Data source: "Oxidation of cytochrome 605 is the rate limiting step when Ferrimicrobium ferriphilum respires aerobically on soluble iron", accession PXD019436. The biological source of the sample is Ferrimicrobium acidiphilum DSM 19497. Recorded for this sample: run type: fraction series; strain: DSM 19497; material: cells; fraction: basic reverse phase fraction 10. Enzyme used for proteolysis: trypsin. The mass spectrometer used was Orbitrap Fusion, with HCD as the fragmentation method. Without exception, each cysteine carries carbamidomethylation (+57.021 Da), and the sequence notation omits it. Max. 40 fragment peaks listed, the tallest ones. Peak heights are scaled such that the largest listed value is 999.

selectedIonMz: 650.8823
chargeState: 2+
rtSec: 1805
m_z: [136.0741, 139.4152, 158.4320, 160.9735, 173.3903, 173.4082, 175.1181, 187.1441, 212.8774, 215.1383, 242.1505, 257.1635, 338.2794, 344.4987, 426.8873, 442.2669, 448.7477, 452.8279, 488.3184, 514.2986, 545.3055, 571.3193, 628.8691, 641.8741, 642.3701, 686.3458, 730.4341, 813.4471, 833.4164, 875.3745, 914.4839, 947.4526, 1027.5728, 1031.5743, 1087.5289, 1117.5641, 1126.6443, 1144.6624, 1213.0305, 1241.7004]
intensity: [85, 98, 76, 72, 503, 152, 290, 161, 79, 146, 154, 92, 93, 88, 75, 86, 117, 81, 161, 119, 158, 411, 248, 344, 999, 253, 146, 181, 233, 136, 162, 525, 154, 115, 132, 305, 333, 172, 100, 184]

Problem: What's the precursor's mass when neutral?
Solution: 1299.750 Da; that is (m/z − 1.00728) times 2.

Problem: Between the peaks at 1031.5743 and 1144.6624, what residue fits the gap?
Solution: The distance between the peaks is 113.0881, which fits the residue mass of leucine or isoleucine (L/I), 113.0841.

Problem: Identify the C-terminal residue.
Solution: Arginine [R].

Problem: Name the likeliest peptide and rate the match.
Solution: RLTAELETLVR, 0.99

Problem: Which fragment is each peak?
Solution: {"175.1181": "y1", "187.1441": "int(LT-28)", "215.1383": "int(LT)", "257.1635": "y2-17", "448.7477": "b8-18^2", "488.3184": "y4", "514.2986": "b9^2", "571.3193": "b5", "641.8741": "p-18^2", "642.3701": "p-17^2", "730.4341": "y6", "813.4471": "b7", "914.4839": "b8", "1027.5728": "b9", "1031.5743": "y9", "1126.6443": "b10", "1144.6624": "y10"}

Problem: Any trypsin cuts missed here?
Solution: Total missed: 1 (after R1).